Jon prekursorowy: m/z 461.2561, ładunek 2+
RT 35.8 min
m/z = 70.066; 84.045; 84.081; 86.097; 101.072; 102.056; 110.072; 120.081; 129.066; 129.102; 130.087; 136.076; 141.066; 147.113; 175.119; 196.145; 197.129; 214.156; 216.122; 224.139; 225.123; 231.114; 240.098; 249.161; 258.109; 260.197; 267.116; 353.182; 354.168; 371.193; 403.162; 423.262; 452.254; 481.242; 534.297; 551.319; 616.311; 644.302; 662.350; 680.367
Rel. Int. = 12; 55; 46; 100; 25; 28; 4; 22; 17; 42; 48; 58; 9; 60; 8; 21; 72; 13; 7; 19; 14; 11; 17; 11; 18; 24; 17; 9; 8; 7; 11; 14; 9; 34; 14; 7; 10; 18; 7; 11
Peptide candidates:
#1 QLEQYLK 99%
Chemical formula: C42H68N10O13; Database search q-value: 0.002; Precursor neutral mass: 920.498 Da; Order not shown by the fragments: Q1-L2
Matched peaks: 86.10 [L/I immonium]; 147.11 [y1]; 136.08 [Y immonium]; 84.05 [E-H2O immonium]; 130.09 [y1-NH3]; 84.08 [K-NH3 immonium]; 129.10 [y1-H2O]; 481.24 [b4-H2O]; 102.06 [E immonium]; 101.07 [a1]; 260.20 [y2]; 224.14 [b2-H2O]; 644.30 [b5-H2O]; 258.11 [int. EQ]; 240.10 [int. EQ-H2O]; 423.26 [y3]; 225.12 [b2-NH3]; 534.30 [y4-NH3]; 214.16 [a2]; 680.37 [y5]; 452.25 [prec-H2O^2+]; 353.18 [b3-H2O]; 354.17 [b3-NH3]; 662.35 [y5-H2O]; 371.19 [b3]; 551.32 [y4]

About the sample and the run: The origin of the sample is Arabidopsis thaliana. Heat-stable protein fraction (95 °C, 10 min); filter-aided urea digestion with trypsin/Lys-C; C18 desalting; nanoLC on a PepMap C18 25 cm column with a 120 min gradient; Q Exactive HF, data-dependent top-10 positive-mode acquisition. Experimental condition: strain: Col-0; genotype: wild type; extract: heat-stable protein fraction. Cleavage enzyme: trypsin. Mass spectrometer Q Exactive HF, fragmentation HCD.